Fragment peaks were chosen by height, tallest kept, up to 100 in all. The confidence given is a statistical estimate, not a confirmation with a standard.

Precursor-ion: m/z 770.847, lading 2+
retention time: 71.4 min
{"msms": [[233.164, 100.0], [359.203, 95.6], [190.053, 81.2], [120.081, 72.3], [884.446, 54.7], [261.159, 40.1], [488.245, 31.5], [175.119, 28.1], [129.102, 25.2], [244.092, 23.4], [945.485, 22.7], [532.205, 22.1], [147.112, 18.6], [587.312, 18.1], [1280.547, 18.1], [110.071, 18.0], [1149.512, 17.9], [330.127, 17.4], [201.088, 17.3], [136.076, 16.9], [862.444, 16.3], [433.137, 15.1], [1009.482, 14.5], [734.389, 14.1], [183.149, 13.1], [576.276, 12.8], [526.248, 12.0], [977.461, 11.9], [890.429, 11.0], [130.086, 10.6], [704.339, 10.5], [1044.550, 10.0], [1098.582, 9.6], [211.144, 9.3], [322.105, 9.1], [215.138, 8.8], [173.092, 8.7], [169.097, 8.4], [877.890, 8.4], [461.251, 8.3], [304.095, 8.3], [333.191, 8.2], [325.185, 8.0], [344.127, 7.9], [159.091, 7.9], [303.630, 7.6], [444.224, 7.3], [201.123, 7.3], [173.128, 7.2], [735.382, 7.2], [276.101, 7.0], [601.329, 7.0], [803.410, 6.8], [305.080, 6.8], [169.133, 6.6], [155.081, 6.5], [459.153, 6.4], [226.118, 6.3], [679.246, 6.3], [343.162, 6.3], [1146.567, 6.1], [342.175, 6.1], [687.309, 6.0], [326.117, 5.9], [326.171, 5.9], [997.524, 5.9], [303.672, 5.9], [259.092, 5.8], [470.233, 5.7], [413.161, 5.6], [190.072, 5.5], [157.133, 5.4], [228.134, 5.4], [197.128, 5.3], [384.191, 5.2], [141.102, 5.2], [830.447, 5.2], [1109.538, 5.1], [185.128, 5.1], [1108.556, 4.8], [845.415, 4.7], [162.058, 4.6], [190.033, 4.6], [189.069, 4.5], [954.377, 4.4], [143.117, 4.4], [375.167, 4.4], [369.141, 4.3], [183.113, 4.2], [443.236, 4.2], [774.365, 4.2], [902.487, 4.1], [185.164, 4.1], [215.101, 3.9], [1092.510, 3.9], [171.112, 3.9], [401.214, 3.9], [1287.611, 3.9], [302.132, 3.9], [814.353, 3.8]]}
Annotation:
175.12  y1+ +R
359.20  y3+ +PS
488.25  y4+ +E
587.31  y5+ +V
734.39  y6+ +F
862.44  y7+ +Q
1009.48  y8+ +M(+15.99)
1108.56  y9+ +V
190.05  b1+ +(+42.01)-M(+15.99)
305.08  b2+ +D
433.14  b3+ +Q
532.21  b4+ +V
679.25  b5+ +M(+15.99)
954.38  b7+ +QF
342.18  y3-NH3+
470.23  y4-H2O+
845.42  y7-NH3+
1044.55  y9-CH4SO+
369.14  b3-CH4SO+
162.06  a1+
326.17  int VEP
343.16  int DQV
375.17  int QVM(+15.99)
120.08  imm(F)
Candidates: {"(+42.01)-M(+15.99)DQVM(+15.99)QFVEPSR": "probable"}
Elemental formula: C64H101N17O23S2; Theoretical neutral mass: 1539.6698 Da; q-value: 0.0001; Neutral mass: 1539.679 Da

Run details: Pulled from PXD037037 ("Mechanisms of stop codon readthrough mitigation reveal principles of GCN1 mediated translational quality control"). Species listed for the study: Caenorhabditis elegans and Homo sapiens. The peptides result from digestion with trypsin. Data were collected with HCD fragmentation on Q Exactive HF.